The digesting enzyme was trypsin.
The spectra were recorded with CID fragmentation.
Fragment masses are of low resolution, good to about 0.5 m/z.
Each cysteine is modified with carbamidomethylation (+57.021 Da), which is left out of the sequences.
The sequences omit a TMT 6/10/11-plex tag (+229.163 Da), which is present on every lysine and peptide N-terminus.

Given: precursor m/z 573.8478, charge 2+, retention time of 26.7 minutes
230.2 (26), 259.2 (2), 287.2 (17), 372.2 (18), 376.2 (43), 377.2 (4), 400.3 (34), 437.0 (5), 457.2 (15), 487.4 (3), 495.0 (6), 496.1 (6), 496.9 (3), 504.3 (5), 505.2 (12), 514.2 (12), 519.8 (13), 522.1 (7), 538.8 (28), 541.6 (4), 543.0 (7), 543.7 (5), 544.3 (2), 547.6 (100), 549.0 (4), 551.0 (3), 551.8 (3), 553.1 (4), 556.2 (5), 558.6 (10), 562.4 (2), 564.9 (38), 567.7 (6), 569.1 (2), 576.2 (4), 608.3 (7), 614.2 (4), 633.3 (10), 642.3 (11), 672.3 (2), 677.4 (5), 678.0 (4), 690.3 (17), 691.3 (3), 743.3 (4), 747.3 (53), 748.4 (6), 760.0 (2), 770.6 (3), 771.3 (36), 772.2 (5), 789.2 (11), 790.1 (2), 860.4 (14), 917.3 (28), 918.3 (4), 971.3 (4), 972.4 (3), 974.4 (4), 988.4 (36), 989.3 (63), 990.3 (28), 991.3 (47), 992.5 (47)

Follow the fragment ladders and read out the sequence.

The precursor ion at m/z 573.8478 carries charge 2+, so its neutral mass is 1145.681 Da.

y series, reading in from the C-terminus, initial value water plus a proton (19.018):
y1 376.2: +357.2 = K(+229.16)
y2 505.2: +129.0 = E
y3 576.2: +71.0 = A
y4 633.3: +57.1 = G
y5 690.3: +57.0 = G
y6 747.3: +57.0 = G
y7 860.4: +113.1 = L/I
What is left from the last y ion to MH+: 286.3 = G with the terminal +229.16

With a proton (1.007) as the starting point, the b ladder from the N-terminus reads:
b1 287.2: +286.2 = G with the terminal +229.16
b2 400.3: +113.1 = L/I
b3 457.2: +56.9 = G
b4 514.2: +57.0 = G
b ion 642.3: +128.1 = perhaps Q, or A + G (order unknown)
b ion 771.3: +129.0 = E
Step from the last b ion to MH+ less water: 357.4 = K(+229.16)

For the matched peptide, GLGGGAEK, the calculated mass is 1145.681 Da. Telling L from I takes more than these masses.

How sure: 99%
Peak annotations: a_1 259.2 | b_1 287.2 | a_2 372.2 | y_1 376.2 | y_1 iso1 377.2 | b_2 400.3 | b_3 457.2 | b_4-H2O 496.1 | y_2 505.2 | b_4 514.2 | p-H2O++ 564.9 | y_3 576.2 | y_4 633.3 | b_6 642.3 | y_5-H2O 672.3 | y_5 690.3 | y_5 iso1 691.3 | a_7 743.3 | y_6 747.3 | y_6 iso1 748.4 | b_7 771.3 | b_7 iso1 772.2 | y_7 860.4